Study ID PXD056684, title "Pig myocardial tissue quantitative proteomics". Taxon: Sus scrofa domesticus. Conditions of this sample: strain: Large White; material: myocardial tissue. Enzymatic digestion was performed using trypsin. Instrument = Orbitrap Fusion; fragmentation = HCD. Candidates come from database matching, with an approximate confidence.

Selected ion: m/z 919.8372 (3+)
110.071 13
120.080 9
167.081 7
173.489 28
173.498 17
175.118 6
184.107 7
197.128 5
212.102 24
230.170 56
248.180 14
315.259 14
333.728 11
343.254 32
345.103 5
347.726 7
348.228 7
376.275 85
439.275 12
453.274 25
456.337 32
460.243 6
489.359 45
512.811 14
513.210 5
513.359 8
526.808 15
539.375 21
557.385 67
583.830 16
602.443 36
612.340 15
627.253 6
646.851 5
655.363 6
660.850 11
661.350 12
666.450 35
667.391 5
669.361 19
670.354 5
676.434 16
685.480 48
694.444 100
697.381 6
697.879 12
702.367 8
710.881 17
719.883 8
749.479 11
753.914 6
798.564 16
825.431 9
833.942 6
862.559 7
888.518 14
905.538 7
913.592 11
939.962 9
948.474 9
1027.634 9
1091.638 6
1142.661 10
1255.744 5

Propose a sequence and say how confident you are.
[+229.1629]-IITHPNFNGNTLDNDIM[+15.9949]LIK[+229.1629]
Certainty: 99%

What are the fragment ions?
{"y1": 376.275, "y2": 489.359, "y3": 602.443, "y4": 749.479, "y5": 862.559, "y7": 1091.638, "b1": 343.254, "b2": 456.337, "b3": 557.385, "b4": 694.444, "b4(2+)": 347.726, "b6": 905.538, "b6(2+)": 453.274, "b7(2+)": 526.808, "b8(2+)": 583.830, "b9(2+)": 612.340, "b10(2+)": 669.361, "b11(2+)": 719.883, "b13(2+)": 833.942, "b15(2+)": 948.474, "y4-CH4SO": 685.480, "y5-CH4SO": 798.564, "y6-CH4SO": 913.592, "y7-CH4SO": 1027.634, "y8-CH4SO": 1142.661, "y9-CH4SO": 1255.744, "b3-H2O": 539.375, "b4-H2O": 676.434, "b6-NH3": 888.518, "b10-NH3(2+)": 660.850, "b11-H2O(2+)": 710.881, "b13-NH3(2+)": 825.431, "b15-NH3(2+)": 939.962, "a1": 315.259, "a4": 666.450, "PN-CO internal": 184.107, "PN internal": 212.102, "DND internal": 345.103, "Imm-H": 110.071, "Imm-F": 120.080, "intact tag": 230.170, "b10-NH3(2+) isotope": 661.350}